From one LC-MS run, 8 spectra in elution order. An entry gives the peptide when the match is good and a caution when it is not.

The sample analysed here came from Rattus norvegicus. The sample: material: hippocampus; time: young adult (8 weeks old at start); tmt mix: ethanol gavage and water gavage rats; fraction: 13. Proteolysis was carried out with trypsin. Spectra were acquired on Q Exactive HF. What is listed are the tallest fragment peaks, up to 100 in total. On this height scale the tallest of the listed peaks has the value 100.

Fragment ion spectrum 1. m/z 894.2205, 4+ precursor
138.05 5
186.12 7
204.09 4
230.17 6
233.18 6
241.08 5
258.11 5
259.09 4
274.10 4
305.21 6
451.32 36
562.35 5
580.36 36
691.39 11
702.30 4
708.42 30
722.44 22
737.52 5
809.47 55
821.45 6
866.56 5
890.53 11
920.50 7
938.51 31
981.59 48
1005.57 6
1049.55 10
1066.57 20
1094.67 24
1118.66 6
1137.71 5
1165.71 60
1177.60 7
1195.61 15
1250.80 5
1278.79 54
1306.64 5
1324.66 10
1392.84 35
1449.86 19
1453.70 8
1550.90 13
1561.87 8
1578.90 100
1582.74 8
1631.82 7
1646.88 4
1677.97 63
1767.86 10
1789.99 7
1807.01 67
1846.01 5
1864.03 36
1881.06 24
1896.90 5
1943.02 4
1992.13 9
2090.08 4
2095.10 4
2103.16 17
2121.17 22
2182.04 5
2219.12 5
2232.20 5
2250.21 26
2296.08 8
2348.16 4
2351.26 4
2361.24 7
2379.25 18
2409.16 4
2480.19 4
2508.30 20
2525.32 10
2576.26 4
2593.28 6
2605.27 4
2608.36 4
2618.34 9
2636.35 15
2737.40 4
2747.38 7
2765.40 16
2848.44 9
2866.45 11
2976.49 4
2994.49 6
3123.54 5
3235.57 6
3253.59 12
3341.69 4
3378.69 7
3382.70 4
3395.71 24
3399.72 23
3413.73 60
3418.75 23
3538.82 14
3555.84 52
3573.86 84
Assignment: K(+304.21)EDIAINGEVEGK(+304.21)EEEEQETQEK(+304.21)
Reliability: 0.75
Alternatives: (+304.21)-KEDIAINGEVEGK(+304.21)EEEEQETQEK(+304.21) - 0.25
Positional isomers that this scan does not fully resolve.
Protein: Neurofilament medium polypeptide (Nefm, P12839); Taxon: Rattus norvegicus
Peaks accounted for under the best match:
whole tag: 305.21
y1+: 451.32
b2+: 562.35
y2+: 580.36
y3-NH3+: 691.39
y3+: 708.42
y4+: 809.47
y5-H2O+: 920.50
y5+: 938.51
y6-NH3+: 1049.55
y6+: 1066.57
y7-H2O+: 1177.60
y7+: 1195.61
y8-H2O+: 1306.64
y8+: 1324.66
y9+: 1453.70
y10+: 1582.74
b13+: 1992.13
b14-H2O+: 2103.16
b14+: 2121.17
b15-H2O+: 2232.20
b15+: 2250.21
a16+: 2351.26
b16-H2O+: 2361.24
b16+: 2379.25
b17+: 2508.30
a18+: 2608.36
b18-H2O+: 2618.34
b18+: 2636.35
a19+: 2737.40
b19-H2O+: 2747.38
b19+: 2765.40
b20-H2O+: 2848.44
b20+: 2866.45
b21-H2O+: 2976.49
b21+: 2994.49
b22+: 3123.54
p+: 3573.86

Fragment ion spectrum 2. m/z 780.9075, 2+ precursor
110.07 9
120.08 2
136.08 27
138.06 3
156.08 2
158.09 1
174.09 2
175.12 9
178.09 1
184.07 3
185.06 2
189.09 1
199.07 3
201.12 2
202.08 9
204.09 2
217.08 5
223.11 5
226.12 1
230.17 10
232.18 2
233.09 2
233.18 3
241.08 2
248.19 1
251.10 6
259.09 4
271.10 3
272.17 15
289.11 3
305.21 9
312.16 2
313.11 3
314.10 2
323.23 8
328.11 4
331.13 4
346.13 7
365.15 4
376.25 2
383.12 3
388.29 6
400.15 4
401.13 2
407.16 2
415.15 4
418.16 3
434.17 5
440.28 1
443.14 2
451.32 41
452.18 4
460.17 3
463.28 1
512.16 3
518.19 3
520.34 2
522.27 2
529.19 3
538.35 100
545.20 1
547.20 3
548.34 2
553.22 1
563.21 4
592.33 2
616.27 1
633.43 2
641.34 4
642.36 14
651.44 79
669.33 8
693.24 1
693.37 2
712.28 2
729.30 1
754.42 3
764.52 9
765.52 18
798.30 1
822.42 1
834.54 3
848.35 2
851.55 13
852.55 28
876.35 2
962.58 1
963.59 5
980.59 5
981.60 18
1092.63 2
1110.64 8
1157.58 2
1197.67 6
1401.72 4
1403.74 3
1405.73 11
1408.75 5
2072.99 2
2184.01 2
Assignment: YSNSEESLLSK(+304.21)
Reliability: 0.99
Mass error: +0.1 ppm; Cleavages seen: 9 of 10; Protein: Phosphatidylinositol 4-kinase alpha (Pi4ka, O08662); Taxon: Rattus norvegicus
Peaks accounted for:
Imm-Y: 136.08
SN-CO internal: 174.09
SN-H2O internal: 184.07
SE-CO internal: 189.09
SE-H2O internal: 199.07
SL internal: 201.12
SN internal: 202.08
SE internal: 217.08
a2+: 223.11
b2-H2O+: 233.09
EE-H2O internal: 241.08
b2+: 251.10
EE internal: 259.09
SNS-H2O internal: 271.10
SNS internal: 289.11
whole tag: 305.21
NSE-H2O internal: 313.11
SEE-H2O internal: 328.11
NSE internal: 331.13
SEE internal: 346.13
b3+: 365.15
SNSE internal: 418.16
b4-H2O+: 434.17
y1+: 451.32
b4+: 452.18
NSEE internal: 460.17
y2-H2O+: 520.34
y2+: 538.35
b5-H2O+: 563.21
y3-H2O+: 633.43
y3+: 651.44
y4+: 764.52
y5+: 851.55
y6-H2O+: 962.58
y6+: 980.59

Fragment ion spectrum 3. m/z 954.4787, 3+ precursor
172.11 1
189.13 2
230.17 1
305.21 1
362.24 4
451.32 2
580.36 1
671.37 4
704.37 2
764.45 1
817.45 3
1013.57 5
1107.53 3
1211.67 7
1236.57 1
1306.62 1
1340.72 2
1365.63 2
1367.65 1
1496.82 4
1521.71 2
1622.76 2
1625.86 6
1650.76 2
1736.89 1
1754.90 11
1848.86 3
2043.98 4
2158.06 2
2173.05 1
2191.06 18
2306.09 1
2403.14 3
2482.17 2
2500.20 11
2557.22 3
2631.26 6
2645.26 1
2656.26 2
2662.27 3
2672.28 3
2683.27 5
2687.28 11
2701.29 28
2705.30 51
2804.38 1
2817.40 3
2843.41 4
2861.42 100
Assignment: (+304.21)-GPPDFSSDEEREPTPVLGSGASVGR(+14.02)
Reliability: 0.90
Mass error: -0.7 ppm; Cleavages seen: 14 of 24; Protein: Lamina-associated polypeptide 2, isoform beta (Tmpo, Q62733); Taxon: Rattus norvegicus
Peaks accounted for:
y1-NH3+: 172.11
y1+: 189.13
whole tag: 305.21
b1+: 362.24
b4+: 671.37
y8+: 704.37
y9+: 817.45
y11+: 1013.57
b8+: 1107.53
y13+: 1211.67
b9+: 1236.57
y14+: 1340.72
y15+: 1496.82
b11+: 1521.71
a12+: 1622.76
y16+: 1625.86
b12+: 1650.76
y17-H2O+: 1736.89
y17+: 1754.90
b14+: 1848.86
y20+: 2043.98
b17+: 2158.06
y21-H2O+: 2173.05
y21+: 2191.06
y22+: 2306.09
y23+: 2403.14
y24-H2O+: 2482.17
y24+: 2500.20
b24-NH3+: 2656.26
p+: 2861.42

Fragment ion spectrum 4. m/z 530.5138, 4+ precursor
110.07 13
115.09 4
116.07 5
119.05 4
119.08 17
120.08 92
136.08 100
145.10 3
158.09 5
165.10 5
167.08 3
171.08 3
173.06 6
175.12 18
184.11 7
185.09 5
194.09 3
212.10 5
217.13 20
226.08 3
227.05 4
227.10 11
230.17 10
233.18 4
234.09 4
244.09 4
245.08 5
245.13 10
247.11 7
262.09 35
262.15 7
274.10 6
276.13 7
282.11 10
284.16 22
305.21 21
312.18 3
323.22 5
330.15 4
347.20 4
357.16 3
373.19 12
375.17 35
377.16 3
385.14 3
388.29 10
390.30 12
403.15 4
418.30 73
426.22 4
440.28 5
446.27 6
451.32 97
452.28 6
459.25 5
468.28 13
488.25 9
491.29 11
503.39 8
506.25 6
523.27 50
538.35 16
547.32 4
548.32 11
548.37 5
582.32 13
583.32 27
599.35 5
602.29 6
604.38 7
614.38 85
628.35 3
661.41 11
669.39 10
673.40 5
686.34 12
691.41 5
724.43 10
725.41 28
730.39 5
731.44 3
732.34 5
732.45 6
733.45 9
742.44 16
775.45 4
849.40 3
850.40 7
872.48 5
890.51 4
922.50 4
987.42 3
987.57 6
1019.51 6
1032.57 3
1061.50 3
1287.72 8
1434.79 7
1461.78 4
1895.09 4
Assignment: TC(+57.02)LLNETGDEPFQYK(+304.21)
Reliability: 0.99
Mass error: -0.1 ppm; Cleavages seen: 7 of 14; Protein: Glutamine synthetase (Glul, P09606); Taxon: Rattus norvegicus
Peaks accounted for:
Imm-F: 120.08
Imm-Y: 136.08
GD internal: 173.06
PF-CO internal: 217.13
NE-H2O internal: 226.08
EP internal: 227.10
a2+: 234.09
NE internal: 244.09
DE internal: 245.08
PF internal: 245.13
b2+: 262.09
TGD internal: 274.10
FQ internal: 276.13
whole tag: 305.21
b3-H2O+: 357.16
PFQ internal: 373.19
b3+: 375.17
ETGD internal: 403.15
y1+: 451.32
b4+: 488.25
b5+: 602.29
y2+: 614.38
y9-NH3++: 686.34
y3-H2O+: 724.43
y3-NH3+: 725.41
y3+: 742.44
y4-NH3+: 872.48

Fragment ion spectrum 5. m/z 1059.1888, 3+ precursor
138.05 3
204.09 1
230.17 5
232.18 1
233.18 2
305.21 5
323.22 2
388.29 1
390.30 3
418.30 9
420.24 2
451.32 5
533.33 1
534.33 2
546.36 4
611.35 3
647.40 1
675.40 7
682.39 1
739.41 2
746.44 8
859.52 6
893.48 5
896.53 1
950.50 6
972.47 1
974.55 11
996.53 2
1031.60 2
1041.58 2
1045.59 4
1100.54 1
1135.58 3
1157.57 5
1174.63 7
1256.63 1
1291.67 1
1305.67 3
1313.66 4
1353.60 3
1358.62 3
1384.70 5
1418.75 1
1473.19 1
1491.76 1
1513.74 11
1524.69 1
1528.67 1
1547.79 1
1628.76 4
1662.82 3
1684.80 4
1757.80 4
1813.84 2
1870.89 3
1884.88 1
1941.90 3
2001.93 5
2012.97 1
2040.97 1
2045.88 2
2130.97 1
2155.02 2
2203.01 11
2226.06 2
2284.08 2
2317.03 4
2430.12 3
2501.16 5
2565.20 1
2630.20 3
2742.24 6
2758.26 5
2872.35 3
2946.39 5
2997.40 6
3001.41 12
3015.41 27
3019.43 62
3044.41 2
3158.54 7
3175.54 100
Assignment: (+304.21)-LQEALDAEMLEDEAGVGGAGPGGAC(+57.02)K(+304.21) and a sodium ion in place of a proton (+21.982 Da), position not fixed by the fragments
Reliability: 0.90
Protein: Heterogeneous nuclear ribonucleoprotein U-like protein 2 (Hnrnpul2, A6HZV0); Taxon: Rattus norvegicus
Peaks accounted for:
whole tag: 305.21
a1+: 390.30
b1+: 418.30
y1+: 451.32
b2+: 546.36
y2+: 611.35
a3+: 647.40
b3+: 675.40
y3+: 682.39
y4+: 739.41
b4+: 746.44
b5+: 859.52
y6+: 893.48
y7+: 950.50
b6+: 974.55
b7+: 1045.59
y10+: 1135.58
b8+: 1174.63
y12+: 1291.67
b9+: 1305.67
b10+: 1418.75
y14+: 1513.74
b11+: 1547.79
y15+: 1628.76
b12+: 1662.82
y16+: 1757.80
b13+: 1813.84
y17+: 1870.89
b14+: 1884.88
b15+: 1941.90
y18+: 2001.93
a16+: 2012.97
b16+: 2040.97
y19+: 2130.97
b18+: 2155.02
b19+: 2226.06
y21+: 2317.03
y22+: 2430.12
y23+: 2501.16
b24+: 2565.20
y24+: 2630.20
y25+: 2758.26
p+: 3175.54

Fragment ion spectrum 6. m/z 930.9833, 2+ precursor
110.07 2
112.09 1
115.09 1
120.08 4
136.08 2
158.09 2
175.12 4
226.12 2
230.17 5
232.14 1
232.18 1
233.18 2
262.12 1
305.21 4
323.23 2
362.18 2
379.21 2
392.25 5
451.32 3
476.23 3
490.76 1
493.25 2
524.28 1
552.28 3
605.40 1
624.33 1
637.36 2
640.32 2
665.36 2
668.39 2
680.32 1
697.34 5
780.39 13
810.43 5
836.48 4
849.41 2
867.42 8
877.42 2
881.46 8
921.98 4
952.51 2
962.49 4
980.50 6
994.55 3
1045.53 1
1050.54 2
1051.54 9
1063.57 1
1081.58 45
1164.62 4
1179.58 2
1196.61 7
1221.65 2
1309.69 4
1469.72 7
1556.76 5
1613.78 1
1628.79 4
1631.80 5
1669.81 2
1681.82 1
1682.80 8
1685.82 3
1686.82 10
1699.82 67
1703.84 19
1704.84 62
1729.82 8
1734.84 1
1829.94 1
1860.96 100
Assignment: (+304.21)-SC(+57.02)LDSIALGFNFGR
Reliability: 0.99
Mass error: -0.2 ppm; Cleavages seen: 13 of 13; Protein: Microtubule-associated protein 2 (Map2, P15146); Taxon: Rattus norvegicus
Peaks accounted for:
Imm-R-NH3: 112.09
Imm-F: 120.08
y1-NH3+: 158.09
y1+: 175.12
y2+: 232.14
whole tag: 305.21
y3-NH3+: 362.18
y3+: 379.21
b1+: 392.25
y4-NH3+: 476.23
y4+: 493.25
a2+: 524.28
b2+: 552.28
a3+: 637.36
y5+: 640.32
b3+: 665.36
y6-NH3+: 680.32
y6+: 697.34
b4+: 780.39
y7+: 810.43
b5-H2O+: 849.41
b5+: 867.42
y8+: 881.46
p-H2O++: 921.98
a6+: 952.51
b6-H2O+: 962.49
b6+: 980.50
y9+: 994.55
b7+: 1051.54
y10-H2O+: 1063.57
y10+: 1081.58
b8+: 1164.62
y11-NH3+: 1179.58
y11+: 1196.61
b9+: 1221.65
y12+: 1309.69
y13+: 1469.72
p+: 1860.96

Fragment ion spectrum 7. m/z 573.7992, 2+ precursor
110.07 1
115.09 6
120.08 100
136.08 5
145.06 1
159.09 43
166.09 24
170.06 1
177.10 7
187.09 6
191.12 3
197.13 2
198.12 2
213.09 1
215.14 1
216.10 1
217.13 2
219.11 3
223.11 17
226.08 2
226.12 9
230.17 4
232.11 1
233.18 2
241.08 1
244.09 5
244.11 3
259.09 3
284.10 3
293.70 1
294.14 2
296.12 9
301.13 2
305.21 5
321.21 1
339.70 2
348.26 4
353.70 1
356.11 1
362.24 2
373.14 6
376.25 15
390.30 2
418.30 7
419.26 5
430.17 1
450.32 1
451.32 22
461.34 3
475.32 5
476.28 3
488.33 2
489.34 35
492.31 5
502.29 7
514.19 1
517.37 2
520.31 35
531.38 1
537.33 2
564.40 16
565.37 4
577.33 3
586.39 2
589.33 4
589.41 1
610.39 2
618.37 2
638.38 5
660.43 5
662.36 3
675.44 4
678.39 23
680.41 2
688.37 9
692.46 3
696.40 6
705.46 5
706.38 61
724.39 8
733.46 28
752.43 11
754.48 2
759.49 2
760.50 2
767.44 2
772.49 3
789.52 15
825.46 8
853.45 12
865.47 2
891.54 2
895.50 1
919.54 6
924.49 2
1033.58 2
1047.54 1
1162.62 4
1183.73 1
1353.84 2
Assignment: (+304.21)-GGTWFAGF
Reliability: 0.99
Mass error: +0.7 ppm; Cleavages seen: 7 of 7; Protein: NADH dehydrogenase [ubiquinone] flavoprotein 1, mitochondrial (Ndufv1, A0A8I6ALF5); Taxon: Rattus norvegicus
Peaks accounted for:
Imm-F: 120.08
Imm-W: 159.09
y1+: 166.09
FA-CO internal: 191.12
FA internal: 219.11
y2+: 223.11
y3+: 294.14
whole tag: 305.21
b1+: 362.24
b2+: 419.26
a3+: 492.31
b3-H2O+: 502.29
b3+: 520.31
a4+: 678.39
b4-H2O+: 688.37
b4+: 706.38
a5+: 825.46
b5+: 853.45
b6+: 924.49

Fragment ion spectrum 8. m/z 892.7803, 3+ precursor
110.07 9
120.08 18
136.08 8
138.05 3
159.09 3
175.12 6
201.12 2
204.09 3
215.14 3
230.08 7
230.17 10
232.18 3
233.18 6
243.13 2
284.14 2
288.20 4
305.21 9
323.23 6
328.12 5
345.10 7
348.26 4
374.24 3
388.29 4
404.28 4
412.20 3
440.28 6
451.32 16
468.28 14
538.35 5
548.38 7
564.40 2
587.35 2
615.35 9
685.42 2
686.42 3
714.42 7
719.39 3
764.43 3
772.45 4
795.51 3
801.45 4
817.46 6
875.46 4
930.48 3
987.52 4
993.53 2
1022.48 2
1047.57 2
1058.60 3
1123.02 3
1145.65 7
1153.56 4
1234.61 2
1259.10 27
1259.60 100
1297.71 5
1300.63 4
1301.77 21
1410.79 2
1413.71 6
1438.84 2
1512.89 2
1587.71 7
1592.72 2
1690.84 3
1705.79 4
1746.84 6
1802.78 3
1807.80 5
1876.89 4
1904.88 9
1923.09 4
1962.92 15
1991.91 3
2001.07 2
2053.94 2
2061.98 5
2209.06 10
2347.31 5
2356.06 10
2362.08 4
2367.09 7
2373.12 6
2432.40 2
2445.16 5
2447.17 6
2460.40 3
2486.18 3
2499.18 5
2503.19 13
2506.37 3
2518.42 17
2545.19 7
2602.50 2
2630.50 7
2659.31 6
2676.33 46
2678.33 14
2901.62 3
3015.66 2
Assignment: unidentified